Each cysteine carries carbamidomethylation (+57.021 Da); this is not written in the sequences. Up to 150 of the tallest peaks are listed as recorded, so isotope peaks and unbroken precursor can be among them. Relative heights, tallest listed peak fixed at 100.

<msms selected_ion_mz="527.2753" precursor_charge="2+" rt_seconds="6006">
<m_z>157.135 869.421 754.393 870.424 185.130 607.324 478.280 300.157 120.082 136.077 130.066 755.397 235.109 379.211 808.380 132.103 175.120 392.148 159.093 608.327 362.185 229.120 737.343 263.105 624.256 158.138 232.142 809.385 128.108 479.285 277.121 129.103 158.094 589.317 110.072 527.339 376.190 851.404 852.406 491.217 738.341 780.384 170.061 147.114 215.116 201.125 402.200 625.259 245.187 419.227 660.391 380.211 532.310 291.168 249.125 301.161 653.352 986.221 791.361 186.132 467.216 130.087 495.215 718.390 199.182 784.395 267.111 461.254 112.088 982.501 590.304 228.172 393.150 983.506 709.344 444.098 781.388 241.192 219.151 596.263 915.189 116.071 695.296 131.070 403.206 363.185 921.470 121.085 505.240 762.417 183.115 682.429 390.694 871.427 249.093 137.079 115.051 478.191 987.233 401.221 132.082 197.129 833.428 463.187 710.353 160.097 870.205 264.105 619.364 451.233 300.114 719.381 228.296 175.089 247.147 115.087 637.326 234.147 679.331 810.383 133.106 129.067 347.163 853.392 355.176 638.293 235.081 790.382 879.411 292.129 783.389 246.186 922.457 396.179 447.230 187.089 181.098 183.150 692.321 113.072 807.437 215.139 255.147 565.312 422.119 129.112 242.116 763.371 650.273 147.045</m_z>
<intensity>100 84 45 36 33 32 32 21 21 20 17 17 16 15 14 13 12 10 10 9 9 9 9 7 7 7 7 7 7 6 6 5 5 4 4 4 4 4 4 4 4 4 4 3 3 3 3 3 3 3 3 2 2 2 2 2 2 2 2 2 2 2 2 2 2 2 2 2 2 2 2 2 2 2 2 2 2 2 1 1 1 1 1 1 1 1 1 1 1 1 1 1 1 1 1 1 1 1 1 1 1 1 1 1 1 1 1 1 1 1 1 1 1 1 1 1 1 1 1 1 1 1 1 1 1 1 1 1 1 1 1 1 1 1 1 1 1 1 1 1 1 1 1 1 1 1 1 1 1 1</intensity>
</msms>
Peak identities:
m/z 175.120: y1 +R
m/z 232.142: y2 +G
m/z 379.211: y3 +F
m/z 478.280: y4 +V
m/z 607.324: y5 +E
m/z 754.393: y6 +F
m/z 869.421: y7 +D
m/z 982.501: y8 +L
m/z 185.130: b2 +AL
m/z 300.157: b3 +D
m/z 447.230: b4 +F
m/z 158.094: y1-NH3
m/z 215.116: y2-NH3
m/z 362.185: y3-NH3
m/z 461.254: y4-NH3
m/z 589.317: y5-H2O
m/z 851.404: y7-H2O
m/z 157.135: a2
m/z 201.125: internal LD-CO
m/z 219.151: internal VF-CO
m/z 229.120: internal LD
m/z 235.109: internal DF-CO
m/z 247.147: internal VF
m/z 249.125: internal FE-CO
m/z 263.105: internal DF
m/z 277.121: internal FE
m/z 376.190: internal LDF
m/z 392.148: internal DFE
m/z 491.217: internal DFEV
m/z 112.088: immonium R-NH3
m/z 120.082: immonium F
m/z 121.085: immonium F M+1
m/z 158.138: a2 M+1
m/z 186.132: b2 M+1
m/z 264.105: internal DF M+1
m/z 301.161: b3 M+1
m/z 363.185: y3-NH3 M+1
m/z 380.211: y3 M+1
m/z 393.150: internal DFE M+1
m/z 479.285: y4 M+1
m/z 608.327: y5 M+1
m/z 755.397: y6 M+1
m/z 852.406: y7-H2O M+1
m/z 870.424: y7 M+1
m/z 871.427: y7 M+2
m/z 983.506: y8 M+1
Rank 1: ALDFEVFGR (almost certain, 99%)
PTMs: none
Molecular formula: C49H72N12O14
Calculated monoisotopic mass: 1052.5291 Da
Precursor error: +6.6 ppm
Intensity explained: 70%
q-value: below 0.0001
Residues the ladder does not order: none

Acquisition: Source species: Bombyx mori. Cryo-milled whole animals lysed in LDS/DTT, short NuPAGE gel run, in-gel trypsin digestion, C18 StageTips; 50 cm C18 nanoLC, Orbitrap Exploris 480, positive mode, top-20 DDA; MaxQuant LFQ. The sample: material: whole animal; time: egg, freshly laid (white); stage: egg. Enzyme: trypsin. MS instrument: Orbitrap Exploris 480 | fragmentation: HCD.